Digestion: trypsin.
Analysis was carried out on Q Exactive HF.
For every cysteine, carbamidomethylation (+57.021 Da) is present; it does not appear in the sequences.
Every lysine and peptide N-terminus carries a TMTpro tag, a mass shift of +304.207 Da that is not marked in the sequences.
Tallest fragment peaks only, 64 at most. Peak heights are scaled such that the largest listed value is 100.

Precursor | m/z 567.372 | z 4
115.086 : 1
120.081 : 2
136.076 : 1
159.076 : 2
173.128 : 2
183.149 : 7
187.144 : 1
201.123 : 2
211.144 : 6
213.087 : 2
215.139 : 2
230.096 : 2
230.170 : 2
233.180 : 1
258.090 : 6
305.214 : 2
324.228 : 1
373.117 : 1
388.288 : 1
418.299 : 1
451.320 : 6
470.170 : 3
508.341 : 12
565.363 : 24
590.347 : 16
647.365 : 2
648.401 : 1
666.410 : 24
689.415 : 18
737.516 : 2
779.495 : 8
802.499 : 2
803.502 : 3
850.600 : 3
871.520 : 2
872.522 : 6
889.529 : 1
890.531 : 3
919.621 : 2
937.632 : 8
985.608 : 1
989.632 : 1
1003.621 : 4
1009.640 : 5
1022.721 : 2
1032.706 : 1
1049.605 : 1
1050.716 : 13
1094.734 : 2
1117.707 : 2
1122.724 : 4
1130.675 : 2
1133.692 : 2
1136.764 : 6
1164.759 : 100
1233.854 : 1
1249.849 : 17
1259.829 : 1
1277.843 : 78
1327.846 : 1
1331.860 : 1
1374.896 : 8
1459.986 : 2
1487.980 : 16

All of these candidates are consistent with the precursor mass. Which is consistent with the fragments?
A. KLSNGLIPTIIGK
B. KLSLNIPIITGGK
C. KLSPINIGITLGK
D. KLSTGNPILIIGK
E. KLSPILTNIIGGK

B, that is, KLSLNIPIITGGK. Count of matched b and y ions: 5 for A, 14 for B, 6 for C, 5 for D and 6 for E.

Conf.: very high, 99%
Identified fragments:
y1	451.320
y2	508.341
y3	565.363
y4	666.410
y5	779.495
y7	989.632
b1	737.516
b2	850.600
b3	937.632
b4	1050.716
b5	1164.759
b6	1277.843
b7	1374.896
b8	1487.980
y4-H2O	648.401
b3-H2O	919.621
b4-H2O	1032.706
b6-H2O	1259.829
a4	1022.721
a5	1136.764
a6	1249.849
a8	1459.986
TG internal	159.076
LS-CO internal	173.128
IP-CO internal	183.149
IT-CO internal	187.144
LS internal	201.123
IP internal	211.144
IT internal	215.139
IPI internal	324.228
tag ion	305.214